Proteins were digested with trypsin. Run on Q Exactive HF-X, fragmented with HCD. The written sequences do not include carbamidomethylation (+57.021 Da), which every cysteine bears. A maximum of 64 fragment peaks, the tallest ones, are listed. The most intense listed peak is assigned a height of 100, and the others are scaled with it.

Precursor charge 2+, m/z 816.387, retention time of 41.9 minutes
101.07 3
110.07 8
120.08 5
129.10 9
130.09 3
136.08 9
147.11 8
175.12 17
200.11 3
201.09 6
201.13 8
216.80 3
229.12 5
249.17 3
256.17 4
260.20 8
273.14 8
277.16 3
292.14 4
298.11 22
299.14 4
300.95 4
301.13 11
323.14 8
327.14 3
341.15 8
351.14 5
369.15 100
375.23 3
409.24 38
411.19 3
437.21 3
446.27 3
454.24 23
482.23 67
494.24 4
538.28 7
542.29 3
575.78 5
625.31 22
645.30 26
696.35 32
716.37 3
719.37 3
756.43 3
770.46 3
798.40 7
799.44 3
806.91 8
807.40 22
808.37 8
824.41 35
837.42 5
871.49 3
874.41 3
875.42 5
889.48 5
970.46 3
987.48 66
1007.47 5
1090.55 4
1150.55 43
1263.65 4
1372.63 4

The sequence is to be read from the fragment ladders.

The precursor sits at m/z 816.387 with charge 2+, so the neutral mass is 1630.759 Da.

Take water plus a proton (19.018) as the start and read the y series from the C-terminus:
y1 175.12: +156.10 = R
y3 409.24: +234.12 = perhaps A + Y, or F + S, or H + P (order unknown)
y4 538.28: +129.04 = E
y5 625.31: +87.03 = S
y6 696.35: +71.04 = A
y7 824.41: +128.06 = Q
y8 987.48: +163.07 = Y
y9 1150.55: +163.07 = Y
MH+ minus the last y ion: 481.22 = a stretch that the mass alone does not identify

For the b series, read from the N-terminus and start from a proton (1.007):
b 298.11: +297.10 = perhaps C(+57.02) + H (order unknown)
b 369.15: +71.04 = A
b 482.23: +113.08 = L/I
b 645.30: +163.07 = Y
b 1007.47: +362.17 = a stretch that the mass alone does not identify

These singly charged ions give only part of the sequence: <297.10>ALYYQASE<234.12>R. Mass does not tell L from I, so L stands for either.

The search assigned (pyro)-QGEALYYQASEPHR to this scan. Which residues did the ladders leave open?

(pyro)-QGE weighs 297.096, for the gap of 297.10.
PH weighs 234.112, for the gap of 234.12.
Calculated mass 1630.738 Da; observed 1630.759 Da.

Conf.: confident, 99%
Marked peaks: y1 = 175.12, y3 = 409.24, y4 = 538.28, y5 = 625.31, y6 = 696.35, y7 = 824.41, y8 = 987.48, y8++ = 494.24, y9 = 1150.55, y9++ = 575.78, b3 = 298.11, b4 = 369.15, b5 = 482.23, b6 = 645.30, b9 = 1007.47, b4-H2O = 351.14, a4 = 341.15, a5 = 454.24, int QA = 200.11, int EA = 201.09, int LY-CO = 249.17, int LY = 277.16, int YQ = 292.14, int YY-CO = 299.14, int YY = 327.14, imm. Q = 101.07, imm. H = 110.07, imm. Y = 136.08